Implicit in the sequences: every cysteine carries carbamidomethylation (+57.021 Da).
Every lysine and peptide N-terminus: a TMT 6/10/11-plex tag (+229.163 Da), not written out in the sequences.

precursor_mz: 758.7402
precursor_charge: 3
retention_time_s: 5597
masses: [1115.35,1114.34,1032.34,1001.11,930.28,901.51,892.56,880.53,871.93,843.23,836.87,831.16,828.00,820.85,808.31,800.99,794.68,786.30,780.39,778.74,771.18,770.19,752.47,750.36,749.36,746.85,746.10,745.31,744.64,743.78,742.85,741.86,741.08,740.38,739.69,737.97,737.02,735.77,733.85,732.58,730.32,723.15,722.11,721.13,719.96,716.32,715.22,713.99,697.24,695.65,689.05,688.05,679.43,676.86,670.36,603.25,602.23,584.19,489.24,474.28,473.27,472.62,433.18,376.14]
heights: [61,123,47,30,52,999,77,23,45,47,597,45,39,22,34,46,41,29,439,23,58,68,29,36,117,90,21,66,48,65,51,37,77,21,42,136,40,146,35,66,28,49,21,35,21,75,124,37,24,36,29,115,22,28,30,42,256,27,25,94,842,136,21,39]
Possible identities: {"IQDALCALDDSGALEPK": "secure, 99%"}
Mods: only the fixed ones
Formula: C92[13C]8H166N22[15N]2O33S
Error: +0.4 ppm
Share of listed intensity explained: 64%
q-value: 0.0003
Protein match: Sorting nexin-19 (Snx19, Q6P4T1)
Taxon: Mus musculus
Observed mass: 2273.199 Da
Residues the ladder does not order: I1-L5, C6-L8, D9-S11
Peak assignments:
376.14  y(1)
473.27  y(2)
602.23  y(3)
715.22  y(4)
786.30  y(5)
843.23  y(6)
770.19  b(5)
1114.34  b(8)
780.39  b(13)(2+)
836.87  b(14)(2+)
901.51  b(15)(2+)
584.19  y(3)-18
697.24  y(4)-18
735.77  b(12)-18(2+)
474.28  y(2) M+1
603.25  y(3) M+1
1115.35  b(8) M+1

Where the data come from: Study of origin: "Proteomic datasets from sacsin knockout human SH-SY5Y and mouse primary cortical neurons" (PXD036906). In terms of species, the sample is from Mus musculus. The digesting enzyme was trypsin. Spectra were acquired by CID fragmentation. The fragment scans are low resolution (about ±0.5 m/z).